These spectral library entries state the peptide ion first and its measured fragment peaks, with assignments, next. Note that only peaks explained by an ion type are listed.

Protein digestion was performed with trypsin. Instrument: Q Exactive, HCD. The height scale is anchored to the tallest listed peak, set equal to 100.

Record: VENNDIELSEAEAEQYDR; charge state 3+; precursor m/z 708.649
101.072  17.59 "Q immonium"
102.056  61.32 "E immonium"
136.076  24.06 "Y immonium"
175.120  51.38 "y1"
201.124  29.11 "a2"
229.118  25.29 "b2"
290.146  21.11 "y2"
453.211  34.72 "y3"
564.237  18.90 "y4-NH3"
572.232  24.11 "b5"
581.269  52.43 "y4"
710.309  58.64 "y5"
781.349  100.00 "y6"
814.349  33.43 "b7"
910.394  98.22 "y7"
981.415  68.08 "y8"
1197.510  35.24 "y10"
Probability correct: 99%